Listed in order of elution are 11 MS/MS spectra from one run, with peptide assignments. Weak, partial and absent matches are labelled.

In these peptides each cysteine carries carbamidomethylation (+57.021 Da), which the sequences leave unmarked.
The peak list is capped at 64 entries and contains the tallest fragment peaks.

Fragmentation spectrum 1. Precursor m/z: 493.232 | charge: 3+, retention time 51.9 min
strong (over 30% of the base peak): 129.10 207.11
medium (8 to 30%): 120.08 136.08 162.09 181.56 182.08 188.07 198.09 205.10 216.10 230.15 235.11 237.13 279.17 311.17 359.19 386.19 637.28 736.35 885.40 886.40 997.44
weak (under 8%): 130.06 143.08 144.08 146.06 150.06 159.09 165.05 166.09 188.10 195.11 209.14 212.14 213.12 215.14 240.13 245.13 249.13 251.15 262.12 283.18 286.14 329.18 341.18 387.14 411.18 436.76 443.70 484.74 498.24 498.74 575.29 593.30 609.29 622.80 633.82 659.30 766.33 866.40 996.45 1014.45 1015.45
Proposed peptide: SFTKEPECIHVM, 98%
Molecular formula: C64H100N16O20S2
Matched intensity: 40%
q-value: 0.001
Specificity: one end was not made by the enzyme
Order not shown by the fragments: S1-F2, T3-K4, P6-E7, C8-I9
Interpreted peaks:
immonium F: 120.08
y1: 150.06
a2: 207.11
b2: 235.11
y2: 249.13
TKE-H2O internal: 341.18
TKE internal: 359.19
y3: 386.19
PEC internal: 387.14
CIH internal: 411.18
b5-H2O: 575.29
b5: 593.30
PECIH internal: 637.28
y5: 659.30
PECIHV internal: 736.35
y7: 885.40
y8-H2O: 996.45
y8: 1014.45

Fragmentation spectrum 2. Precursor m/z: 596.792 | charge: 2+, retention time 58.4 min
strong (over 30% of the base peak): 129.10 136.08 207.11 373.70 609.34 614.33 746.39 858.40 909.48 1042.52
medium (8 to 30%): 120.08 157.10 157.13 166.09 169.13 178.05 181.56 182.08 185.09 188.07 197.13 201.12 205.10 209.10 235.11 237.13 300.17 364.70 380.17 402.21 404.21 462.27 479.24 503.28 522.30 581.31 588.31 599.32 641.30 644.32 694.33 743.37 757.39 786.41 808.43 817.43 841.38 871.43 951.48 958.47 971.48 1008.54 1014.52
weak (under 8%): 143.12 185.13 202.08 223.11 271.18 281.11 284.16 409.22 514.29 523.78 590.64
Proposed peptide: AYSNLGNAHVF, 95%
Molecular formula: C54H77N15O16
Matched intensity: 20%
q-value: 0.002
Specificity: one end was not made by the enzyme
Order not shown by the fragments: A1-Y2, G6-A8, H9-V10
Interpreted peaks:
immonium F: 120.08
immonium Y: 136.08
y1: 166.09
a2: 207.11
b2: 235.11
y3: 402.21
y6: 644.32
y7: 757.39
y8: 871.43
y9: 958.47

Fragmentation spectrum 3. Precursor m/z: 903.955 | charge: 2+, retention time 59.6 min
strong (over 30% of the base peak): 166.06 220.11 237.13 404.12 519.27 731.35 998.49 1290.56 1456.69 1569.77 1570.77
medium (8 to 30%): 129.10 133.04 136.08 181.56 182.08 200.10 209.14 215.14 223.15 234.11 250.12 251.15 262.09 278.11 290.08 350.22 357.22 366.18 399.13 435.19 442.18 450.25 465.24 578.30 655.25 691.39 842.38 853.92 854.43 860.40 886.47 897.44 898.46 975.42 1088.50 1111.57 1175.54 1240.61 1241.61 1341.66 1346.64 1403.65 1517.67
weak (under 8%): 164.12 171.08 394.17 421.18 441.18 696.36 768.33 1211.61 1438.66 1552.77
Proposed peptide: VHLDTEITNSSGRITY via the M+1 peak, 99%
Molecular formula: C77H124N22O28
Matched intensity: 45%
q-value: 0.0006
Order not shown by the fragments: N9-T15
Interpreted peaks:
immonium Y: 136.08
y1: 182.08
a2: 209.14
b2: 237.13
b3: 350.22
HLD internal: 366.18
b4: 465.24
y15++: 853.92
y15++ 13C: 854.43
y8: 897.44
y9: 998.49
y10: 1111.57
y11: 1240.61
y11 13C: 1241.61
y12: 1341.66
y13-H2O: 1438.66
y13: 1456.69
y14: 1569.77
y14 13C: 1570.77

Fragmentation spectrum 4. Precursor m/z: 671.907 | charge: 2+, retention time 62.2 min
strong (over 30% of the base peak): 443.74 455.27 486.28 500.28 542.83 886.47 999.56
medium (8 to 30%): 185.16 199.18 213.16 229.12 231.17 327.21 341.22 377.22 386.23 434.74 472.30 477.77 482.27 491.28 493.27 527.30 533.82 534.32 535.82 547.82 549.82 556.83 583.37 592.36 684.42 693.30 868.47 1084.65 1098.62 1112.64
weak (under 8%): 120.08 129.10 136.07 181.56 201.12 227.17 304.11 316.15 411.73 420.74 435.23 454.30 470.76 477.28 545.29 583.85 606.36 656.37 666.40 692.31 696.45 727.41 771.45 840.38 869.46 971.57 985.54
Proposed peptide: RAVQKTSDLIVL, 99%
Molecular formula: C59H107N17O18
Matched intensity: 55%
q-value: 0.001
Specificity: one end was not made by the enzyme
Order not shown by the fragments: R1-V3
Interpreted peaks:
LI-CO internal: 199.18
DL-CO internal: 201.12
y2-H2O: 213.16
LI internal: 227.17
DL internal: 229.12
y2: 231.17
TSD internal: 304.11
SDL internal: 316.15
b3: 327.21
b7-H2O++: 377.22
b7++: 386.23
b8-H2O++: 434.74
b8-NH3++: 435.23
b8++: 443.74
b4: 455.27
b9-H2O++: 491.28
b9++: 500.28
b10-H2O++: 547.82
y10-NH3++: 549.82
b10++: 556.83
b5: 583.37
b11++: 606.36
b6-H2O: 666.40
b6: 684.42
b7: 771.45
b8-H2O: 868.47
b8: 886.47
a9: 971.57
b9: 999.56
a10: 1084.65
b10: 1112.64

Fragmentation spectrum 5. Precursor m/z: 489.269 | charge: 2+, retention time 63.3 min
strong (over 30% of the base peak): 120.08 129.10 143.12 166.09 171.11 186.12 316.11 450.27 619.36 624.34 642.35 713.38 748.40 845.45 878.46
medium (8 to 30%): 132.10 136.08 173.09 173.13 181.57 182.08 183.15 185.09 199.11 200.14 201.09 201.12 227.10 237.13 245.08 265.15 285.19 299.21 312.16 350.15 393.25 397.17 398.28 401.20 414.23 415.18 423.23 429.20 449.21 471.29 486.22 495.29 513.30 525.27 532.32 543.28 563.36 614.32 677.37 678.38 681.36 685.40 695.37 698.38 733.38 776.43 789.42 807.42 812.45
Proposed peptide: VAEDLGKVF, 99%
Molecular formula: C45H72N10O14
Matched intensity: 46%
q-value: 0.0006
Specificity: one end was not made by the enzyme
Order not shown by the fragments: none
Interpreted peaks:
immonium F: 120.08
a2: 143.12
y1: 166.09
b2: 171.11
y2: 265.15
GKV internal: 285.19
LGK internal: 299.21
AED internal: 316.11
y3: 393.25
b4-H2O: 397.17
LGKV internal: 398.28
DLGK internal: 414.23
b4: 415.18
AEDL internal: 429.20
y4: 450.27
y5: 563.36
y6: 678.38
b7-H2O: 695.37
b7: 713.38
y7-H2O: 789.42
y7: 807.42
b8: 812.45
y8: 878.46

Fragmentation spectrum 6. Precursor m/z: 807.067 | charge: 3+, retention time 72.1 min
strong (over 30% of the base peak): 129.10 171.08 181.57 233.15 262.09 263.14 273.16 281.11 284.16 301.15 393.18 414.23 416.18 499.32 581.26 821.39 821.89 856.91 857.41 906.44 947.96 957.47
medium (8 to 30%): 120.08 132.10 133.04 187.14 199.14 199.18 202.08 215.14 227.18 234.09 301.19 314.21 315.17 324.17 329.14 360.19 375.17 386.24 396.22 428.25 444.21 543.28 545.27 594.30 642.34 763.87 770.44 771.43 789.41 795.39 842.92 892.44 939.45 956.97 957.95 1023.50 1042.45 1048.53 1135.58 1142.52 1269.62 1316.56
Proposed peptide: AGSLDVKVSETSSHQDAVTICTL via the M+1 peak, 99%
Molecular formula: C100H168N28O39S
Matched intensity: 41%
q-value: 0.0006
Order not shown by the fragments: A1-D5, K7-V8, S9-Q15
Interpreted peaks:
y1: 132.10
immonium C(cam): 133.04
y2-H2O: 215.14
y2: 233.15
VTI internal: 314.21
y3-H2O: 375.17
y3: 393.18
b5: 444.21
b6: 543.28
b15++: 763.87
b8: 770.44
b16++: 821.39
b16++ 13C: 821.89
b17++: 856.91
b17++ 13C: 857.41
y8: 892.44
b18++: 906.44
b19-H2O++: 947.96
b19++: 956.97
b19++ 13C: 957.47

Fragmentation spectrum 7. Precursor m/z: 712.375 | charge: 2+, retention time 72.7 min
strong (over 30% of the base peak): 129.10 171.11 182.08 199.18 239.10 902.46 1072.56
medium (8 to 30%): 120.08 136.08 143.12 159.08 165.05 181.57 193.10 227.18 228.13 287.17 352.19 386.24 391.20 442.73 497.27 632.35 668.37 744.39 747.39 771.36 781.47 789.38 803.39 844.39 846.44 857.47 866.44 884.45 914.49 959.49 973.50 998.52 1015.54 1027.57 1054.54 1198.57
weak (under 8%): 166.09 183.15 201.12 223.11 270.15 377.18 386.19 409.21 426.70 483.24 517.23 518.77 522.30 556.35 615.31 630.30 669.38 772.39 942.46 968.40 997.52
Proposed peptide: SAKVNN(deam)SSLIGLGY, 55%; SAKVN(deam)NSSLIGLGY, 45%
The fragments leave the site open.
Interpreted peaks for the leading candidate:
immonium Y: 136.08
IG-CO internal: 143.12
b2: 159.08
IG internal: 171.11
y1: 182.08
LI-CO internal: 199.18
SL internal: 201.12
LI internal: 227.18
GLG internal: 228.13
y2: 239.10
b3-NH3: 270.15
b3: 287.17
y3: 352.19
b8-H2O++: 386.19
b4: 386.24
y4-H2O: 391.20
y4: 409.21
b9-H2O++: 442.73
y5: 522.30
b6: 615.31
b8-H2O: 771.36
b8: 789.38
b9-H2O: 884.45
b9: 902.46
b10-H2O: 997.52
b10-NH3: 998.52
b10: 1015.54
b11-H2O: 1054.54
b11: 1072.56

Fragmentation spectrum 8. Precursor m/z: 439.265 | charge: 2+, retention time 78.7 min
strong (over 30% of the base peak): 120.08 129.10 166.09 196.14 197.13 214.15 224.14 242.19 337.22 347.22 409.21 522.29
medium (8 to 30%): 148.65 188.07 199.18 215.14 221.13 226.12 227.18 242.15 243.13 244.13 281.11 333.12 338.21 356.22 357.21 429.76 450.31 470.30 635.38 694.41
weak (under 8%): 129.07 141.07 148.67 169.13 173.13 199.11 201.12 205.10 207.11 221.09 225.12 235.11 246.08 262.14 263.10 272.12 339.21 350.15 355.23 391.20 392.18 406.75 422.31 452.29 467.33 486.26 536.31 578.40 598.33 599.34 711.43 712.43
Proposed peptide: QLLLKDF via the M+1 peak, 99%
Molecular formula: C42H69N9O11
Matched intensity: 56%
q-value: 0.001
Order not shown by the fragments: Q1-L2
Interpreted peaks:
immonium F: 120.08
y1: 166.09
LL-CO internal: 199.18
a2: 214.15
b2-H2O: 224.14
b2-NH3: 225.12
LL internal: 227.18
b2: 242.15
LK internal: 242.19
KD internal: 244.13
y2-H2O: 263.10
y2: 281.11
b3-H2O: 337.22
b6-H2O++: 347.22
b3: 355.23
b6++: 356.22
LKD internal: 357.21
y3-H2O: 391.20
y3-NH3: 392.18
y3: 409.21
prec-H2O++: 429.76
b4-H2O: 450.31
LLKD internal: 470.30
y4: 522.29
b5-H2O: 578.40
y5: 635.38
b6-NH3: 694.41
b6: 711.43

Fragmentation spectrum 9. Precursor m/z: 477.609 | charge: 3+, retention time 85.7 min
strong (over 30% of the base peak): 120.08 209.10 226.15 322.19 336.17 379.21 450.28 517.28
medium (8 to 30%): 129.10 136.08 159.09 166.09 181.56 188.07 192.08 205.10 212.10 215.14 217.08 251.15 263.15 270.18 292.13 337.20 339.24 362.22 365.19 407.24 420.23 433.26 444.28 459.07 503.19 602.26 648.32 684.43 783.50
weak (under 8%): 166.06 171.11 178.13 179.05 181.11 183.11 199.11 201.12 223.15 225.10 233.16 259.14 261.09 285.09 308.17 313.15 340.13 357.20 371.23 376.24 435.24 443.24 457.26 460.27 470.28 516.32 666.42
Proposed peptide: VKTLIEVMPKIC, 90%
Molecular formula: C64H115N15O17S2
Matched intensity: 15%
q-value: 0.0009
Specificity: one end was not made by the enzyme
Order not shown by the fragments: V1-E6
Interpreted peaks:
y1: 179.05
y4++: 259.14
y2: 292.13
y3: 420.23
y4: 517.28
y5: 648.32
b6-H2O: 666.42
b6: 684.43
b7: 783.50

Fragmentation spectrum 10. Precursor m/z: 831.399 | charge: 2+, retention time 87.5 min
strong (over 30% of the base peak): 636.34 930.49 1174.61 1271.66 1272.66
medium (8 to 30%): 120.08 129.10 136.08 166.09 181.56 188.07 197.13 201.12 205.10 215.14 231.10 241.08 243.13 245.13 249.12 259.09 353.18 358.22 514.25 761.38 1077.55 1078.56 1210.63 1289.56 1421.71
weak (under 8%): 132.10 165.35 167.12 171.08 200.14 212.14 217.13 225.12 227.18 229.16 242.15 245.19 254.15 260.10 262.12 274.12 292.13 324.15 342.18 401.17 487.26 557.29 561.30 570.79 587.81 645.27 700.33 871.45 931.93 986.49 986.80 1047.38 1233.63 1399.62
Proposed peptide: EEMPPFPERESSIL via the M+1 peak, 99%
Molecular formula: C73H113N17O25S
Matched intensity: 42%
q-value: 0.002
Order not shown by the fragments: P5-F6, P7-S12
Interpreted peaks:
immonium F: 120.08
y1: 132.10
y2-H2O: 227.18
a2: 231.10
b2-H2O: 241.08
y2: 245.19
b2: 259.09
PPF internal: 342.18
y10++: 587.81
y11++: 636.34
y8: 930.49
y10: 1174.61
y11: 1271.66
y11 13C: 1272.66

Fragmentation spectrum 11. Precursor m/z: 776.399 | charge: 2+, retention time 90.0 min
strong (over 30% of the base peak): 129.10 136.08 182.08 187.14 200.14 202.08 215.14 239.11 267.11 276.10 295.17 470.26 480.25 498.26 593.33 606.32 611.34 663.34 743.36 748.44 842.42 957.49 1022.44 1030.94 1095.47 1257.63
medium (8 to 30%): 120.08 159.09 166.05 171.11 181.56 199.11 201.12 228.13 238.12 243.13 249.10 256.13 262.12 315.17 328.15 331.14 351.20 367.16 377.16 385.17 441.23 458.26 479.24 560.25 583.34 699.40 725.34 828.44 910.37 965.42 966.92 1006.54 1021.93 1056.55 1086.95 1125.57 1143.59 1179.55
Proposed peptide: TIKDLQEEVSNLY, 99%
Molecular formula: C68H110N16O25
Matched intensity: 25%
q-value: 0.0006
Specificity: one end was not made by the enzyme
Order not shown by the fragments: T1-I2, K3-D4, L5-Q6
Interpreted peaks:
immonium Y: 136.08
y1: 182.08
a2: 187.14
b2: 215.14
y2: 295.17
SNL internal: 315.17
b4-NH3: 441.23
b4: 458.26
b8++: 479.24
b6: 699.40
b7: 828.44
b8: 957.49
b9: 1056.55
b10-H2O: 1125.57
b10: 1143.59
b11: 1257.63

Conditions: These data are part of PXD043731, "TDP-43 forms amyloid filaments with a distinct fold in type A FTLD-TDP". Organism of origin: Homo sapiens. The peptides come from proteins digested with chymotrypsin. Instrument: Orbitrap Eclipse; fragmentation: HCD.